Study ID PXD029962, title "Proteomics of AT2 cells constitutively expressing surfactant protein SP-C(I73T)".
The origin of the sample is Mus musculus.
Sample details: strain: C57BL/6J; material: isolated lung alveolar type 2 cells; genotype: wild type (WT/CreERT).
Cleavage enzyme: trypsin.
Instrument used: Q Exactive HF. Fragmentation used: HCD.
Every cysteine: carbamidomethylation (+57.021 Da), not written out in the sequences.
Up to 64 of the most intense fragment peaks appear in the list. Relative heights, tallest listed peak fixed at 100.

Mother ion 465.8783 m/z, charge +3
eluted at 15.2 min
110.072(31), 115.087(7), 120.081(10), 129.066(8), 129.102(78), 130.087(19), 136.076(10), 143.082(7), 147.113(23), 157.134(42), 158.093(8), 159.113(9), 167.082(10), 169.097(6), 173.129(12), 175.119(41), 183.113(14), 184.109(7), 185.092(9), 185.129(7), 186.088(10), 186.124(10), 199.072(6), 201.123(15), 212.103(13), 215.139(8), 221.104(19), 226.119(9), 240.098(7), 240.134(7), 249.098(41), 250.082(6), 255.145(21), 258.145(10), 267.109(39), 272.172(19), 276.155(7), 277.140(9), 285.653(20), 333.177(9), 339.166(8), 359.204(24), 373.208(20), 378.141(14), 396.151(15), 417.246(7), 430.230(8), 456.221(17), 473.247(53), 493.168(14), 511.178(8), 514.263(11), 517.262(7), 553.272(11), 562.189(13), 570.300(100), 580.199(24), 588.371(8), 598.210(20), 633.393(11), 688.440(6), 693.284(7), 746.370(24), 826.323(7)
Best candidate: EHQ[Deamidated]DSLDPNSPR, probability 0.99
Modifications: deamidation on Q3 | Theoretical neutral mass: 1394.6062 Da | Precursor mass error: +4.9 ppm | Cleavages seen: 9 of 11 | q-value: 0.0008 | Organism: Mus musculus
What each peak is:
175.119,y1
272.172,y2
359.204,y3
473.247,y4
570.300,y5
285.653,y5++
267.109,b2
396.151,b3
511.178,b4
598.210,b5
826.323,b7
158.093,y1-NH3
255.145,y2-NH3
456.221,y4-NH3
553.272,y5-NH3
277.140,y5-NH3++
249.098,b2-H2O
378.141,b3-H2O
493.168,b4-H2O
580.199,b5-H2O
693.284,b6-H2O
167.082,SP-H2O internal
173.129,SL-CO internal
183.113,SL-H2O internal
184.109,PN-CO internal
185.092,SP internal
201.123,SL internal
212.103,PN internal
110.072,immonium H